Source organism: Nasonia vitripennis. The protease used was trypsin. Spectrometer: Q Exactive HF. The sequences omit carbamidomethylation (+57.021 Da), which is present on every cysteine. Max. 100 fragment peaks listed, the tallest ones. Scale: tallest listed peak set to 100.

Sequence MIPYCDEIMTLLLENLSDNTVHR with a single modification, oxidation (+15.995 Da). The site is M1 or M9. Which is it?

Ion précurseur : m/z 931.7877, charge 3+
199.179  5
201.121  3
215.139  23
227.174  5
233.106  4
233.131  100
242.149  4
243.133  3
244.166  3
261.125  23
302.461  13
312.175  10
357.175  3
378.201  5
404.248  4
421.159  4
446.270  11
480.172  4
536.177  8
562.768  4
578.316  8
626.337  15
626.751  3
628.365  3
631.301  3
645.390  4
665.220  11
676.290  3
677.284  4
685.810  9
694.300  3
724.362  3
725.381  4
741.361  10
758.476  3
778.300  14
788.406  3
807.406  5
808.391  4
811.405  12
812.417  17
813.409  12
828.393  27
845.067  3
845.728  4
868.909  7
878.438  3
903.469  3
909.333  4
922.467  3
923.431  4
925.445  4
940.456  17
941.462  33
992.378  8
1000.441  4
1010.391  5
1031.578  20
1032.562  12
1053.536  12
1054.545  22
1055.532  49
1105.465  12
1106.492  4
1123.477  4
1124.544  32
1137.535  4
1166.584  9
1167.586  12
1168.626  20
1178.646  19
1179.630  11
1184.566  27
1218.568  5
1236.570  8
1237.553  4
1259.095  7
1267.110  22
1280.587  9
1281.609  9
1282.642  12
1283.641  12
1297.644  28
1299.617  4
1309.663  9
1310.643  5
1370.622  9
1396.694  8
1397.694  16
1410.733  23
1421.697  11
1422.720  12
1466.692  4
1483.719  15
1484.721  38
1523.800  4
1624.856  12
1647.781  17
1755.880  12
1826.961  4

Assigned site M1: M(ox)IPYCDEIMTLLLENLSDNTVHR. The site that agrees with b2 at 261.125, y21++ at 1267.110 and y15 at 1755.880 is M1 and not M9.

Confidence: 0.90
Identified fragments:
a2	233.131
b2	261.125
y2	312.175
internal-LEN	357.175
internal-PYCD	536.177
y5	626.337
internal-PYCDE	665.220
y6	741.361
b6-H2O	778.300
y7	828.393
y21+++	845.067
y8	941.462
y9	1055.532
b9-CH4SO	1105.465
y10	1184.566
y20++	1218.568
y21++	1267.110
y11	1297.644
y12	1410.733
y13	1523.800
y14	1624.856
y15	1755.880